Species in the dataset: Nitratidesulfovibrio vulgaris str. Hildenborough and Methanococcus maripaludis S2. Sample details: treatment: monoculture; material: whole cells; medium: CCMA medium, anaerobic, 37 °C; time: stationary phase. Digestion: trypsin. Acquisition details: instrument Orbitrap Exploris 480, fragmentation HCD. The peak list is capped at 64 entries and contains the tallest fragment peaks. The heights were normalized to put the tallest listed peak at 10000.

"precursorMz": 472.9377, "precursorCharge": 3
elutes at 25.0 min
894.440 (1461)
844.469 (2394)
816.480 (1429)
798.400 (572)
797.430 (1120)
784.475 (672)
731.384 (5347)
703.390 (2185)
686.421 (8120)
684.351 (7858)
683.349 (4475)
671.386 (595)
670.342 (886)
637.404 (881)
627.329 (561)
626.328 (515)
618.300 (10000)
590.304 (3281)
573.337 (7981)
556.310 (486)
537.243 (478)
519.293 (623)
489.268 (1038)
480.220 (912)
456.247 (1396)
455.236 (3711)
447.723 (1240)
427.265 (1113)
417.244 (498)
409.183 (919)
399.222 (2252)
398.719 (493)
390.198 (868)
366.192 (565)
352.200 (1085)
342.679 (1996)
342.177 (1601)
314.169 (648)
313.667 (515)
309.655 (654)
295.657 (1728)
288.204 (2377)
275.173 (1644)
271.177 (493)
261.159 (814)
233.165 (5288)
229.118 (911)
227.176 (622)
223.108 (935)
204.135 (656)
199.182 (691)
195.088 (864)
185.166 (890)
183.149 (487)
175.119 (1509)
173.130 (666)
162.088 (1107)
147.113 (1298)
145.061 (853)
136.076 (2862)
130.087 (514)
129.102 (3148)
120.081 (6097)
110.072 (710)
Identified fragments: y1 +R 175.12 | y2 +I 288.20 | y3 +E 417.24 | y5 +VG 573.34 | y6 +I 686.42 | b4 455.24 | b5 +Y 618.30 | b5^2 309.66 | b6 +I 731.38 | b6^2 366.19 | b7 +I 844.47 | y2-NH3 271.18 | y5-NH3 556.31 | a5 590.30 | a6 703.39 | a7 816.48 | int IVGE 399.22 | imm(Y) 136.08
Possible identities:
1. SRPNYIIVGEIR (confidence 99%)
Calculated monoisotopic mass: 1415.7885 Da | Mass error: +2.0 ppm | Intensity explained: 47% | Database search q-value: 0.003 | Organism: Methanococcus maripaludis | Neutral mass: 1415.791 Da